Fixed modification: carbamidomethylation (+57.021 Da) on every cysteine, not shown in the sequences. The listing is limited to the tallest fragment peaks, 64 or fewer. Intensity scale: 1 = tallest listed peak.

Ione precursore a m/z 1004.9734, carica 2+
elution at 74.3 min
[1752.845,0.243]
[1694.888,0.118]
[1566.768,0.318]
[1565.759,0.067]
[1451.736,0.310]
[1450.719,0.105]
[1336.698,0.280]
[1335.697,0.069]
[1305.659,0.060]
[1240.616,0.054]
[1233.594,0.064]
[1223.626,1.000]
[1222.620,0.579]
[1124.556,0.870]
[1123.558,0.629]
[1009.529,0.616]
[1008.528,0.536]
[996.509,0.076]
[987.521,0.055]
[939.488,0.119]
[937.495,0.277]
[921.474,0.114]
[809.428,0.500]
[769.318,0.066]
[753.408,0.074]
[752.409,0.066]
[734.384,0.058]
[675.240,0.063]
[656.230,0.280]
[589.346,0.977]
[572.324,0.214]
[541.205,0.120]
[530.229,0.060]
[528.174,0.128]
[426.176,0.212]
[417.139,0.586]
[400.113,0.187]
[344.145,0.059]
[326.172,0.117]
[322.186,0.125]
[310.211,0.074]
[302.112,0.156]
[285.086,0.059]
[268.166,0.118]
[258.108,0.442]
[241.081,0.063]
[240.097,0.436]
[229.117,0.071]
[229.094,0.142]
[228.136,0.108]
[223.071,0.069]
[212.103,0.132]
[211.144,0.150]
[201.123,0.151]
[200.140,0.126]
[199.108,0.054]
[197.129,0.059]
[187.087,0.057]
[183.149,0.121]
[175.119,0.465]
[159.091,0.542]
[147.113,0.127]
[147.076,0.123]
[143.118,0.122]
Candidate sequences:
- EQWDDIVDAQGYPGLFR: secure
Molecular formula: C91H129N23O29; Calculated mass: 2007.9327 Da; Error: -0.2 ppm; Intensity explained: 65%; Bond coverage: 13 of 16; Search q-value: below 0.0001; Protein: Mitochondrial carrier protein (PTTT1_LOCUS11640, A0A8J9S2R0); Stretches of unproven order: E1-Q2, P13-L15
Assignments:
589.35  y5
1124.56  y10 iso1
1123.56  y10
1009.53  y9 iso1
417.14  int(WDD)
1222.62  y11
159.09  imm. W
1008.53  y9
809.43  y7
175.12  y1
258.11  b2
240.10  b2-18
656.23  b5-18
937.50  y8
572.32  y5-17
426.18  b3-18
302.11  int(WD)
201.12  int(DI-28)
322.19  y2
541.21  b4-18
268.17  int(PGL)
1450.72  y13
229.12  int(DI)
1335.70  y12
1565.76  y14
769.32  b6-18
752.41  y6
241.08  b2-17
344.15  int(DDI)

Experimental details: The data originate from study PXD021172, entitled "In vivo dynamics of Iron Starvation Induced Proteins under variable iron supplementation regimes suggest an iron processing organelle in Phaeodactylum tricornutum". This sample is of Phaeodactylum tricornutum origin. Conditions of this sample: material: cells. The protein sample was treated with trypsin for digestion. Measurements were performed with Q Exactive Plus as the instrument.